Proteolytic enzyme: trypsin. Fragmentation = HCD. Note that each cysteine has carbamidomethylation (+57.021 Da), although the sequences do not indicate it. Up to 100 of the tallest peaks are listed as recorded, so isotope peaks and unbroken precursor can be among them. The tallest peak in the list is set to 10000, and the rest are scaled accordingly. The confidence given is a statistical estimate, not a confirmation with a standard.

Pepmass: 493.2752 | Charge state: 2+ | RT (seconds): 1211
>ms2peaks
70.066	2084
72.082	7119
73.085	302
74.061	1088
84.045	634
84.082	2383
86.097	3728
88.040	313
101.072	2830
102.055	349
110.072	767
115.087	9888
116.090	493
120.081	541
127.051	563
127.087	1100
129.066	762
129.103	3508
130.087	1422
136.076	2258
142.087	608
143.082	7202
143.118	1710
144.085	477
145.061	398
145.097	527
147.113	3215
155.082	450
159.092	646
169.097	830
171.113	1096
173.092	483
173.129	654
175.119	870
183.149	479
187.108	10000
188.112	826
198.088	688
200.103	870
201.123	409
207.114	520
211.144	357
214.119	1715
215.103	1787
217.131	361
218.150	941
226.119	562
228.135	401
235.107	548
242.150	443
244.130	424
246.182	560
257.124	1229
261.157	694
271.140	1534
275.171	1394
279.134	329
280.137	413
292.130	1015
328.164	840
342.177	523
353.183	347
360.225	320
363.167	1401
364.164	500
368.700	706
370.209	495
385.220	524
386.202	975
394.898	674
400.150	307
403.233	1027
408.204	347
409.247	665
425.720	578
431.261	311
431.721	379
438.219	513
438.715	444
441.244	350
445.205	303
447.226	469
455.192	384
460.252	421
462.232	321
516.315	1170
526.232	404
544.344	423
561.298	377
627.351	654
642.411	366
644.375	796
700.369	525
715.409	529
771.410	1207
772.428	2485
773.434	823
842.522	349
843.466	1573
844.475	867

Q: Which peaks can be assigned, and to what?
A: y1 +K (147.113), y2 +A (218.150), y3 +G (275.171), y4 +Q (403.233), y5 +I (516.315), y6 +Q (644.375), y7 +A (715.409), y8 +G (772.428), y9 +A (843.466), b1 +(+43.01)-V (143.082), b2 +A (214.119), b3 +G (271.140), b4 +A (342.177), y1-H2O (129.103), y1-NH3 (130.087), y2-NH3 (201.123), y4-H2O (385.220), y4-NH3 (386.202), y6-NH3 (627.351), a1 (115.087), AG internal (129.066), AQ internal (200.103), QI internal (242.150), GAQ internal (257.124), AGAQ internal (328.164), QIQ internal (370.209), AQIQ internal (441.244), Imm-V (72.082), Imm-Q-NH3 (84.045), Imm-K-NH3 (84.082), Imm-L/I (86.097), Imm-Q (101.072), Imm-V M+1 (73.085), a1 M+1 (116.090), b1 M+1 (144.085), y8 M+1 (773.434), y9 M+1 (844.475)

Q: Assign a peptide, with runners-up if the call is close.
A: (+43.01)-VAGAQIQGAK
Probability: 0.99

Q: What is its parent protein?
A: NAD(P) transhydrogenase, mitochondrial (NNT, Q13423), residues 108 to 117.

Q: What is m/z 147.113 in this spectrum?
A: The peak at m/z 147.113 is the ion y1, which here means the last residue (K), charge 1+.